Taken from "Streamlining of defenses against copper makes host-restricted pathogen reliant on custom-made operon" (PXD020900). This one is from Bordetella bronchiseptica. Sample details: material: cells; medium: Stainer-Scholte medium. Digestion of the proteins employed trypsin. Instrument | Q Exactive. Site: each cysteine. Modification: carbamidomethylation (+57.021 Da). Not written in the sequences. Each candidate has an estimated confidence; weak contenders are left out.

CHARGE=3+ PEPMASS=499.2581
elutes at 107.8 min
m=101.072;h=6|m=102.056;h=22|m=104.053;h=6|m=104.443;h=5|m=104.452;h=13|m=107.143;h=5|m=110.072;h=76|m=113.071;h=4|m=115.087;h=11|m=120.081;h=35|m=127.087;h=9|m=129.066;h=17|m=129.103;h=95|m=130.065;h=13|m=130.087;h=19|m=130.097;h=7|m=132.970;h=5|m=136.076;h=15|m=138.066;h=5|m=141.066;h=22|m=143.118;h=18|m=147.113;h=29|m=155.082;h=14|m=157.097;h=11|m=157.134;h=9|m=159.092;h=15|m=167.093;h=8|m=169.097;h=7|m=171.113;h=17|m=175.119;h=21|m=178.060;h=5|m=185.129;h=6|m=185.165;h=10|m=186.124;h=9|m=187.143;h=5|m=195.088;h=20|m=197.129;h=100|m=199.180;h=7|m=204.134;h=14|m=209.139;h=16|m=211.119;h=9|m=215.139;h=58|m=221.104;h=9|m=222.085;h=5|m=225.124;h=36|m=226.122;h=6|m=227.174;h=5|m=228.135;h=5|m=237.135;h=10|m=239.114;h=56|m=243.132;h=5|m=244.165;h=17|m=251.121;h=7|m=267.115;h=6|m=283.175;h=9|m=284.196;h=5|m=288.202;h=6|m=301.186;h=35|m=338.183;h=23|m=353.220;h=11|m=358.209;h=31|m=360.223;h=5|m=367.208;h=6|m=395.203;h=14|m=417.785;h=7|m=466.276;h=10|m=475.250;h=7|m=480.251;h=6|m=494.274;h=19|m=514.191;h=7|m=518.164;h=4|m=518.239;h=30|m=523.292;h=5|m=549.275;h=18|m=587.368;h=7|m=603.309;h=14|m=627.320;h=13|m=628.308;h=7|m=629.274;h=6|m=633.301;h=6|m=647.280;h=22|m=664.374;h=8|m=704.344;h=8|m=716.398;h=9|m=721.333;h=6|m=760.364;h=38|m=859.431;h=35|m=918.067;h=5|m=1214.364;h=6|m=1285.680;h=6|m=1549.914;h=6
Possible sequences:
- ELGVTHVIECGPGK	99%
Molecular formula: C64H106N18O21S; Theoretical neutral mass: 1494.7501 Da; Precursor error: +1.6 ppm; Intensity explained: 45%; Cleavages seen: 10 of 13; From protein: Malonyl CoA-acyl carrier protein transacylase (fabD, A0ABR4RIN9); Protein positions: 264-277; Precursor neutral mass: 1494.752 Da
Peak identities:
147.113	y1
204.134	y2
301.186	y3
358.209	y4
518.239	y5
647.280	y6
760.364	y7
859.431	y8
549.275	y10 2+
627.320	y12 2+
243.132	b2
129.103	y1-H2O
130.087	y1-NH3
186.124	y2-H2O
283.175	y3-H2O
629.274	y6-H2O
225.124	b2-H2O
102.056	a1
215.139	a2
338.183	int. VTH
395.203	int. GVTH
110.072	imm H